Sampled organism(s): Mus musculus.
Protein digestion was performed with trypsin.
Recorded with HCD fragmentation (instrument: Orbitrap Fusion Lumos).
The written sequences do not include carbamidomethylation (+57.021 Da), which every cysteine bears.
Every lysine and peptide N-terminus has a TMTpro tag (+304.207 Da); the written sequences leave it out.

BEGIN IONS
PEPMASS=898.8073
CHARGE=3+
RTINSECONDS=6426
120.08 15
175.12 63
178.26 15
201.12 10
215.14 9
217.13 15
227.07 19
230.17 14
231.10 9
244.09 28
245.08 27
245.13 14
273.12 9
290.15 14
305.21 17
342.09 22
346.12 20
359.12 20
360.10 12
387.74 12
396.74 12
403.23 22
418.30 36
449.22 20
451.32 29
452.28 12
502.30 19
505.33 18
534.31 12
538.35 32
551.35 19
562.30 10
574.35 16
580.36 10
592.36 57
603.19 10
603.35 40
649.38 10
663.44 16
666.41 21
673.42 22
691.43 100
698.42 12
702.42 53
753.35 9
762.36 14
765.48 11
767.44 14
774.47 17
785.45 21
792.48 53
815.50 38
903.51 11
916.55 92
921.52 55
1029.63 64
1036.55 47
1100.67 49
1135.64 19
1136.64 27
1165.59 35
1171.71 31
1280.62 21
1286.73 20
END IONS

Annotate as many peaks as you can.
175.12 (y1), 290.15 (y2), 403.23 (y3), 502.30 (y4), 603.35 (y5), 702.42 (y6), 815.50 (y7), 916.55 (y8), 1029.63 (y9), 1100.67 (y10), 1171.71 (y11), 1286.73 (y12), 418.30 (b1), 505.33 (b2), 592.36 (b3), 691.43 (b4), 792.48 (b5), 921.52 (b6), 1036.55 (b7), 1165.59 (b8), 1280.62 (b9), 273.12 (y2-NH3), 574.35 (b3-H2O), 673.42 (b4-H2O), 774.47 (b5-H2O), 903.51 (b6-H2O), 663.44 (a4), 201.12 (int(VT)), 215.14 (int(LT)), 227.07 (int(ED-H2O)), 231.10 (int(TE)), 244.09 (int(DQ)), 245.08 (int(ED)), 342.09 (int(DED-H2O)), 346.12 (int(TED)), 359.12 (int(DQD)), 360.10 (int(DED)), 305.21 (cleaved tag)

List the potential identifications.
LSSVTEDEDQDAALTIVTVLDR (99%)

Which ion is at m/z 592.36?
m/z 592.36 corresponds to b3, i.e. the first 3 residues (LSS), charge 1+.

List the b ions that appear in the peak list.
b1, b2, b3, b4, b5, b6, b7, b8 and b9.

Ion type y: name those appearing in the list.
y1, y2, y3, y4, y5, y6, y7, y8, y9, y10, y11 and y12.

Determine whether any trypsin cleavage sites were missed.
None were missed.